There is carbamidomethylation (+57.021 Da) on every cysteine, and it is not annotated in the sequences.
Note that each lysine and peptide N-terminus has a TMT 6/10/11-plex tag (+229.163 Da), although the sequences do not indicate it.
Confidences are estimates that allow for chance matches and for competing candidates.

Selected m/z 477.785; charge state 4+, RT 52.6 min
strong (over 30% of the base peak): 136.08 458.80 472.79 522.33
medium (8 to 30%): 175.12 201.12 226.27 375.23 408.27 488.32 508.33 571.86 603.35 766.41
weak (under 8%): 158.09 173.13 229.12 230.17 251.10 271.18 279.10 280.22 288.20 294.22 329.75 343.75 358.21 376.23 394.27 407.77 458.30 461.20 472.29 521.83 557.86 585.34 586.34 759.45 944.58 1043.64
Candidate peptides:
1) KVEEVVYDLSIR, probability 0.99
Calculated mass: 1907.1134 Da; Matched intensity: 76%; Bonds covered: 11 of 11; Source protein: Translin (TSN, Q15631); Location: 204-215; Measured neutral mass: 1907.111 Da; Residues whose order the peaks leave open: none
Fragment assignments: 175.12 (y1), 288.20 (y2), 375.23 (y3), 488.32 (y4), 603.35 (y5), 766.41 (y6), 294.22 (b1(2+)), 343.75 (b2(2+)), 408.27 (b3(2+)), 944.58 (b4), 472.79 (b4(2+)), 1043.64 (b5), 522.33 (b5(2+)), 571.86 (b6(2+)), 158.09 (y1-NH3), 271.18 (y2-NH3), 358.21 (y3-NH3), 585.34 (y5-H2O), 173.13 (LS-CO internal), 201.12 (LS internal), 229.12 (VE internal), 251.10 (YD-CO internal), 279.10 (YD internal), 136.08 (Y immonium), 230.17 (cleaved tag)

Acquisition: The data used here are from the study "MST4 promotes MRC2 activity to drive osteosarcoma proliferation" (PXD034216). The sample analysed here came from Homo sapiens. Conditions of this sample: strain: SaOS-2; material: osteosarcoma cells; tmt mix: MST4 overexpression and empty vector control, three replicates each. Proteolysis: trypsin. Instrument: Orbitrap Fusion (fragmentation by HCD).